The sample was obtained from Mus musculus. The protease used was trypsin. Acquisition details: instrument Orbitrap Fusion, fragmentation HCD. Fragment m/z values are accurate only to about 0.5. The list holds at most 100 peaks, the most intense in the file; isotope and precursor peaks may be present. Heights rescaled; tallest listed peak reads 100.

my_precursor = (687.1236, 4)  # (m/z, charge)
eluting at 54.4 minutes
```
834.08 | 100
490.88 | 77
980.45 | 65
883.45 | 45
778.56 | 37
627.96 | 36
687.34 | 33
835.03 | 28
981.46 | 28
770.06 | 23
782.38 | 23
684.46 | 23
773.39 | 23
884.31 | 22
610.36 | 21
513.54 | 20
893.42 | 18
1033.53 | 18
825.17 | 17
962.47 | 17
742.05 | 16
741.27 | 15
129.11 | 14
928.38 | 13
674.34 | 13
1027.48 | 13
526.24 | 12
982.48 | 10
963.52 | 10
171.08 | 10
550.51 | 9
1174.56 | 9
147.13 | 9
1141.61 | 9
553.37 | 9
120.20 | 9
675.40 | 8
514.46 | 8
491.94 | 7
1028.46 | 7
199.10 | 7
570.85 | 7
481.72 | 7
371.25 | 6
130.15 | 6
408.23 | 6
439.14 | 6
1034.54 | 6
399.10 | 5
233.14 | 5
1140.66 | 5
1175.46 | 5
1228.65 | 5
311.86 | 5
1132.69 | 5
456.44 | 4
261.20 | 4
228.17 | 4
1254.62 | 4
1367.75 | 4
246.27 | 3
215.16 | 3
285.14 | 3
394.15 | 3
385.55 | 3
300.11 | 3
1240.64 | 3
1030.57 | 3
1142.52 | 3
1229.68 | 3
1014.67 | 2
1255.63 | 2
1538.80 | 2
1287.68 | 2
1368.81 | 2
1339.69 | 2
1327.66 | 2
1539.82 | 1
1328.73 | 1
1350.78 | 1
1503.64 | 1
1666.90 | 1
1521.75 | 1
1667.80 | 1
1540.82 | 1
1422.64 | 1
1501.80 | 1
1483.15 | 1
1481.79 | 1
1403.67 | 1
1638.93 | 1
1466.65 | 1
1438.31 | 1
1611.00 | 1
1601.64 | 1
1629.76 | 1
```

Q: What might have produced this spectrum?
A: LSTHSPFRTLNINGQVPTGDGPPLVK
Estimated confidence: almost certain, 99%

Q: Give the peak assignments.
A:
imm F 120.20
y1-H2O 129.11
y1 147.13
y2-H2O 228.17
y2 246.27
b7 2+ 385.55
b4 439.14
y10 2+ 490.88
b5 526.24
y5 553.37
b10 2+ 570.85
y6 610.36
b11 2+ 627.96
b19 3+ 674.34
b12 2+ 684.46
b13 2+ 741.27
b14 2+ 770.06
y8 782.38
b15 2+ 834.08
y9 883.45
y9 M+1 884.31
y10-H2O 962.47
y10-H2O M+1 963.52
y10 980.45
y10 M+1 981.46
b9 1027.48
b9 M+1 1028.46
b10 1140.66
b11 1254.62
b11 M+1 1255.63
b12 1367.75
b12 M+1 1368.81
b13 1481.79
b14 1538.80
b14 M+1 1539.82
b15 1666.90
b15 M+1 1667.80

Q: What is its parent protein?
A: Protein 4.1 (Epb41, P48193), residues 702 to 727.

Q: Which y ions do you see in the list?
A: y1, y2, y5, y6, y8, y9 and y10.

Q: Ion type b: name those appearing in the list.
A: b4, b5, b7, b9, b10, b11, b12, b13, b14, b15 and b19.

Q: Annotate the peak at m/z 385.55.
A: Ion: b7 2+. m/z: 385.55. Corresponds to the first 7 residues (LSTHSPF), charge 2+.